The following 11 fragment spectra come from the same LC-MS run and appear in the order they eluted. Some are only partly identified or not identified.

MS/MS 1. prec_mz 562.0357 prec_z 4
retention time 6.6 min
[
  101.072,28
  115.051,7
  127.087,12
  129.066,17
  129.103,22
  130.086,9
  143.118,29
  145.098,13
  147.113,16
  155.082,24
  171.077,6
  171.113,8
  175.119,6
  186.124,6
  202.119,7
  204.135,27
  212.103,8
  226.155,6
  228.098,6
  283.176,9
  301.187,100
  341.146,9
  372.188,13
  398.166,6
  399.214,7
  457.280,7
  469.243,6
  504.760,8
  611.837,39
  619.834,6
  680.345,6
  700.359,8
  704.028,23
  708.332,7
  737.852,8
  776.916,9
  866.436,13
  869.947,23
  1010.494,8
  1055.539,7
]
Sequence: GGLGSPGPKGDKGEPGGPGADGVPGK - probable, 90%
Calculated mass: 2244.1135 Da; Mass error: +0.1 ppm; Organism: Homo sapiens
Annotated peaks:
115.051: b2
129.103: y1-H2O
130.086: y1-NH3
147.113: y1
186.124: y2-H2O
204.135: y2
212.103: int. PGG
283.176: y3-H2O
301.187: y3
341.146: int. GEPG
372.188: b5
398.166: int. PGADG
399.214: y9(2+)
457.280: y5
469.243: b6
504.760: y12(2+)
700.359: y8

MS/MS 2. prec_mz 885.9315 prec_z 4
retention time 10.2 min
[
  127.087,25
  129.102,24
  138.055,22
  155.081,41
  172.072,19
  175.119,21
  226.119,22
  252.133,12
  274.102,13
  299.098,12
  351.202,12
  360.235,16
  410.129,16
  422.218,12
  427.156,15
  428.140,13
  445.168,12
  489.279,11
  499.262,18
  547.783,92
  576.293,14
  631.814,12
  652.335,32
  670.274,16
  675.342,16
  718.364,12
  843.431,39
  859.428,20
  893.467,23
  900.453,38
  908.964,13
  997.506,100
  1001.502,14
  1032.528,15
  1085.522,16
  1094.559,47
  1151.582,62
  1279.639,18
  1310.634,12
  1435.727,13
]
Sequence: GNSGEPGAPGSKGDTGAKGEPGPVGVQGPPGPAGEEGKR via the M+1 peak - probable, 90%
Calculated mass: 3538.7037 Da; Organism: Homo sapiens
Annotated peaks:
127.087: int. PG-CO
155.081: int. PG
172.072: b2
175.119: y1
226.119: int. PGA
252.133: int. PGP
274.102: int. SGE
299.098: b4-NH3
351.202: int. PGPV
360.235: y3
422.218: y8(2+)
427.156: b5-H2O
428.140: b5-NH3
445.168: b5
489.279: y4
547.783: y11(2+)
576.293: y12(2+)
631.814: y13-NH3(2+)
670.274: b8
675.342: y6
718.364: y15(2+)
843.431: y8
893.467: y19(2+)
900.453: y9
997.506: y10
1032.528: y34(3+)
1094.559: y11
1151.582: y12
1279.639: y13
1435.727: y15

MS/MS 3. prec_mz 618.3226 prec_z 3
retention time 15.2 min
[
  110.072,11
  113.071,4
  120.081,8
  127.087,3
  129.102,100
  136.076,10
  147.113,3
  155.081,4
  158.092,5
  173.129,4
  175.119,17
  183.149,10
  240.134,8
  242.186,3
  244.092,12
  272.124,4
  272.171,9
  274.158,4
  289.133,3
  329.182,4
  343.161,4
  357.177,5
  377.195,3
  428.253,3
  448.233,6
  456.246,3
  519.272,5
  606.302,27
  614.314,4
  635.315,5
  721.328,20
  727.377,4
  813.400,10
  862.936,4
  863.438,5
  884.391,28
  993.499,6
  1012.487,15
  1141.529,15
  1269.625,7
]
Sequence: KVGDALKEKYDSAAAMR - secure, 99%
Calculated mass: 1851.9513 Da; Mass error: -2.9 ppm; Organism: Homo sapiens
Annotated peaks:
136.076: imm Y
158.092: y1-NH3
175.119: y1
242.186: int. LK
244.092: int. GDA
272.124: int. VGD
289.133: y2-NH3
343.161: int. VGDA
357.177: int. GDAL
377.195: y3
428.253: int. DALK
448.233: y4
519.272: y5
606.302: y6
635.315: y11(2+)
721.328: y7
727.377: y13(2+)
813.400: y15(2+)
862.936: y16(2+)
863.438: y16(2+) 13C
884.391: y8
1012.487: y9
1141.529: y10
1269.625: y11

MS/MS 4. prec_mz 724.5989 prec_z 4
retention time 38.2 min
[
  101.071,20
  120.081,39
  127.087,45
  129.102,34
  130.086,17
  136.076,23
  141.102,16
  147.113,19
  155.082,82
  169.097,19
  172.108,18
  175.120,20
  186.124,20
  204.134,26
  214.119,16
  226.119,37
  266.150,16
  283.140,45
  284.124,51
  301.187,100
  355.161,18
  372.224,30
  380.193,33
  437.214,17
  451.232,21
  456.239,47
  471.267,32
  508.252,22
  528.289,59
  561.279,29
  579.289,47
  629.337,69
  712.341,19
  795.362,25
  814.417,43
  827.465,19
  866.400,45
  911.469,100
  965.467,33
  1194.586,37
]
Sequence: GPPGAAGAPGPQGFQGPAGEPGEPGQTGPAGAR - probable, 90%
Calculated mass: 2894.3696 Da; Mass error: -1.1 ppm; Organism: Homo sapiens
Annotated peaks:
101.071: imm Q
120.081: imm F
127.087: a2
141.102: int. AP-CO
155.082: b2
169.097: int. AP
175.120: y1
226.119: int. PQ
283.140: int. GPQ
284.124: int. GEP
355.161: int. PAGE
380.193: b5
437.214: int. PGPQG
451.232: b6
456.239: y10(2+)
471.267: y5
508.252: b7
528.289: y6
561.279: b8-H2O
579.289: b8
629.337: y7
814.417: y9
911.469: y10
1194.586: y13

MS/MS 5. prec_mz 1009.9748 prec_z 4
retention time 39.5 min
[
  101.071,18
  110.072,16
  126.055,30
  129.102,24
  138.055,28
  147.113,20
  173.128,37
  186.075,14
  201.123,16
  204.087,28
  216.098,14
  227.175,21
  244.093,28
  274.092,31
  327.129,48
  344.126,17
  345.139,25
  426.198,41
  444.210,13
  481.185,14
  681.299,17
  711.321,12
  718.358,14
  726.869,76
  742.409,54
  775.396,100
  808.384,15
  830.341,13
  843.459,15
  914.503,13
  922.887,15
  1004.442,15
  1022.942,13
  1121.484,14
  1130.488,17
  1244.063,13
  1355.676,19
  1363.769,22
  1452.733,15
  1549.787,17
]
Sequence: SLPMDHPDSSQHGPPFEGQSQVQPPPSQEATPLQQEK via the M+1 peak - probable, 90%
Calculated mass: 4034.8705 Da; Organism: Homo sapiens
Annotated peaks:
101.071: imm Q
110.072: imm H
129.102: y1-H2O
147.113: y1
173.128: a2
201.123: b2
216.098: int. SQ
327.129: int. SQE-H2O
344.126: int. PMD
345.139: int. SQE
481.185: int. PMDH
681.299: b6
718.358: y13-NH3(2+)
726.869: y13(2+)
742.409: y6
775.396: y14(2+)
843.459: y7
914.503: y8
1022.942: b19(2+)
1121.484: b21-H2O(2+)
1130.488: b21(2+)
1244.063: b23(2+)
1355.676: y12
1452.733: y13
1549.787: y14

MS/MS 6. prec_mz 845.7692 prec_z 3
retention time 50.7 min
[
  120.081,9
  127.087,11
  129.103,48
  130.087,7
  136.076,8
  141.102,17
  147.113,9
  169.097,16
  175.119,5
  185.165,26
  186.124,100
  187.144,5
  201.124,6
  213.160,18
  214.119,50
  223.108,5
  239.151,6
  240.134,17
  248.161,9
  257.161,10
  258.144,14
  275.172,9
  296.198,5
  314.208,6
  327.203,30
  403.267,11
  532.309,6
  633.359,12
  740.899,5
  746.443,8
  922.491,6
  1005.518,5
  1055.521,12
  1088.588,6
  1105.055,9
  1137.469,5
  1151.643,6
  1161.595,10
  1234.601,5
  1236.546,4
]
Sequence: NVLVTLYERDEDN[Deamidated]NLLTEKQK - uncertain, 55% / NVLVTLYERDEDNN[Deamidated]LLTEKQK - uncertain, 40%
These differ only in where the modification sits.
Organism: Homo sapiens
Annotated peaks (first sequence):
129.103: y1-H2O
130.087: y1-NH3
136.076: imm Y
147.113: y1
185.165: int. VL-CO
186.124: a2
201.124: int. VT
213.160: int. VL
214.119: b2
257.161: y2-H2O
258.144: y2-NH3
275.172: y2
296.198: int. LVT-H2O
314.208: int. LVT
327.203: b3
403.267: y3
532.309: y4
633.359: y5
746.443: y6
1055.521: y17(2+)
1088.588: y9
1105.055: y18(2+)
1161.595: y19(2+)

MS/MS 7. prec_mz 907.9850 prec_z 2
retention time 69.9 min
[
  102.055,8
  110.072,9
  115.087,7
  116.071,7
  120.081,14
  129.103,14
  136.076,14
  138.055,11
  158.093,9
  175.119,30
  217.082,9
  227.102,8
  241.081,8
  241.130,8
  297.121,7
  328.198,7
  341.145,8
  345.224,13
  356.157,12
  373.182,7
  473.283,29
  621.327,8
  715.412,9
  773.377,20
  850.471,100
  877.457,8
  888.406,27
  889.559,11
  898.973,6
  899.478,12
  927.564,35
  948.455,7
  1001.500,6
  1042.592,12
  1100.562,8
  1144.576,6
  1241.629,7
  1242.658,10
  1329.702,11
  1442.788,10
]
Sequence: DTRLSAEDLVLEGAGLR - secure, 99%
Calculated mass: 1813.9534 Da; Mass error: +1.1 ppm; Organism: Homo sapiens
Annotated peaks:
102.055: imm E
158.093: y1-NH3
175.119: y1
217.082: b2
328.198: y3-NH3
345.224: y3
356.157: b3-NH3
373.182: b3
473.283: y5
715.412: y7
773.377: b7
850.471: y16(2+)
888.406: b8
898.973: precursor-H2O(2+)
899.478: precursor-NH3(2+)
927.564: y9
1001.500: b9
1042.592: y10
1100.562: b10
1242.658: y12
1329.702: y13
1442.788: y14

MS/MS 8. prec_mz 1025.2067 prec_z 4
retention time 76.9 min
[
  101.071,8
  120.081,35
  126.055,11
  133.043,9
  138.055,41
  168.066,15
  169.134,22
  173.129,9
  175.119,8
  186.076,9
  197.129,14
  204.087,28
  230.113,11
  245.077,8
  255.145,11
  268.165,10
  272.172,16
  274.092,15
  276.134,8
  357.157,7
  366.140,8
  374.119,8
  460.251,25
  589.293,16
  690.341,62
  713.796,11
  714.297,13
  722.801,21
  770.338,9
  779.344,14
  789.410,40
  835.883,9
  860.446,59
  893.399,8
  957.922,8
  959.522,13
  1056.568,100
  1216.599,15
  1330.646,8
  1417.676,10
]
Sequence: EGDKEEDHAGTFQIIDEEETQFMSNC[Carbamidomethyl]PVAVTESTPR via the M+1 peak - probable, 90%
Calculated mass: 4095.7950 Da; Organism: Homo sapiens
Annotated peaks:
101.071: imm Q
120.081: imm F
133.043: imm C(cam)
169.134: int. PV-CO
175.119: y1
197.129: int. PV
230.113: int. TQ
245.077: int. ED
255.145: y2-NH3
268.165: int. PVA
272.172: y2
276.134: int. FQ
357.157: int. C[Carbamidomethyl]PV
374.119: int. EED
460.251: y4
589.293: y5
690.341: y6
713.796: b13-H2O(2+)
714.297: b13-H2O(2+) 13C
722.801: b13(2+)
770.338: b14-H2O(2+)
779.344: b14(2+)
789.410: y7
835.883: b15(2+)
860.446: y8
893.399: b16(2+)
957.922: b17(2+)
959.522: y9
1056.568: y10
1216.599: y11
1330.646: y12
1417.676: y13

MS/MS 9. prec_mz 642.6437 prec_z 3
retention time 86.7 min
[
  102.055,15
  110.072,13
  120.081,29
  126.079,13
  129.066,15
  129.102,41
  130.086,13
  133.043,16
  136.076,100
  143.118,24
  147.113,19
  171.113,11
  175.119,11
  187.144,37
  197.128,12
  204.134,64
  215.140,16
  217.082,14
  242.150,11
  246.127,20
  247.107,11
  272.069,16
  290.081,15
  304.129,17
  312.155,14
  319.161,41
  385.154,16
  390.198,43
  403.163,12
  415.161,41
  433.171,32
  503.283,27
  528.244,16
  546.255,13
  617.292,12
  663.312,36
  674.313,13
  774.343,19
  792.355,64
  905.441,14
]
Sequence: EGYTLAGLDTIEC[Carbamidomethyl]LADGK - probable, 90%
Calculated mass: 1924.9088 Da; Mass error: +0.2 ppm; Organism: Homo sapiens
Annotated peaks:
102.055: a1
129.066: int. AG
129.102: y1-H2O
130.086: y1-NH3
133.043: imm C(cam)
136.076: imm Y
143.118: int. GL-CO
147.113: y1
171.113: int. GL
187.144: int. TL-CO
197.128: int. TL-H2O
204.134: y2
215.140: int. TL
217.082: int. DT
242.150: int. LAG
272.069: int. EC[Carbamidomethyl]-H2O
290.081: int. EC[Carbamidomethyl]
319.161: y3
385.154: int. IEC[Carbamidomethyl]-H2O
390.198: y4
403.163: int. IEC[Carbamidomethyl]
433.171: b4-H2O
503.283: y5
546.255: b5-H2O
617.292: b6-H2O
663.312: y6
674.313: b7-H2O
774.343: y7-H2O
792.355: y7
905.441: y8

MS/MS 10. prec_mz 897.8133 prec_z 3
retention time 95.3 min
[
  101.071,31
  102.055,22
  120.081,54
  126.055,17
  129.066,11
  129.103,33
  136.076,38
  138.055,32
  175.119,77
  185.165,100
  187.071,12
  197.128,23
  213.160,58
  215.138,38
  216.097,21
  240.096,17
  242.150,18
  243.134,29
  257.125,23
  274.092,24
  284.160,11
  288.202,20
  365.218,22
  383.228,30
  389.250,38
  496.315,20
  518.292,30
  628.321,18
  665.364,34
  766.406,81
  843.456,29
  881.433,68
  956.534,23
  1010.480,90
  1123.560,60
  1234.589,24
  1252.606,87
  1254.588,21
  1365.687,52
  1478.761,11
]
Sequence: VISTITNNIQQIIEIEDTFETLR via the M+1 peak - probable, 90%
Calculated mass: 2689.4174 Da; Organism: Homo sapiens
Annotated peaks:
101.071: imm Q
102.055: imm E
120.081: imm F
175.119: y1
185.165: a2
197.128: int. TI-H2O
213.160: b2
215.138: int. TI
216.097: int. TN
242.150: int. IQ
243.134: int. IE
257.125: int. QQ
288.202: y2
383.228: b4-H2O
389.250: y3
496.315: b5-H2O
518.292: y4
665.364: y5
766.406: y6
843.456: b8
881.433: y7
956.534: b9
1010.480: y8
1123.560: y9
1234.589: y10-H2O
1252.606: y10
1365.687: y11
1478.761: y12

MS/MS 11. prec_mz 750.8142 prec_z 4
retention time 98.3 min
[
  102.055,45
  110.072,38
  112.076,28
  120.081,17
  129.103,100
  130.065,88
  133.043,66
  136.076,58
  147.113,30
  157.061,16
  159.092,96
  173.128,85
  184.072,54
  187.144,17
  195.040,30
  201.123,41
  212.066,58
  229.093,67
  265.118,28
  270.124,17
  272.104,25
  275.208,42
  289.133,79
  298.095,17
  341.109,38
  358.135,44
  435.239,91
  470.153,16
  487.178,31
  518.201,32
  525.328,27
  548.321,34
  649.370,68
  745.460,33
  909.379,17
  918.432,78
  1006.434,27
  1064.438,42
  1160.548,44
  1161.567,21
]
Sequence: NNEEWTVDSC[Carbamidomethyl]TEC[Carbamidomethyl]HC[Carbamidomethyl]QNSVTIC[Carbamidomethyl]KK via the M+1 peak - favoured, 80% / NNEEWTVDSC[Carbamidomethyl]TEC[Carbamidomethyl]HC[Carbamidomethyl]QN[Deamidated]SVTIC[Carbamidomethyl]KK - outside chance, 5%
Organism: Homo sapiens
Annotated peaks (first sequence):
102.055: imm E
110.072: imm H
129.103: y1-H2O
133.043: imm C(cam)
147.113: y1
159.092: imm W
212.066: b2-NH3
229.093: b2
275.208: y2
341.109: b3-NH3
358.135: b3
435.239: y3
470.153: b4-NH3
487.178: b4
548.321: y4
649.370: y5
1006.434: y16(2+)

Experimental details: The sample under study is from Homo sapiens. Proteome profiling of primary human endothelial cells and fibroblasts stimulated with interleukin 1-beta, fractionated into secreted, cytoplasmic and nuclear proteins, to define cell type-specific inflammatory signatures. This dataset holds the secreted proteins (supernatant) of untreated dermal fibroblasts, in three biological replicates, each injected twice. Cell supernatant (secreted proteins) digested for bottom-up label-free proteomics; data-dependent LC-MS/MS on a Q Exactive Orbitrap; MaxQuant identification and label-free quantification. Sample conditions: strain: normal human dermal fibroblasts (primary); material: cell culture supernatant (secreted proteins); treatment: untreated control; method: label-free DDA, Q Exactive. Protein cleavage by trypsin. Fragmentation mode: HCD.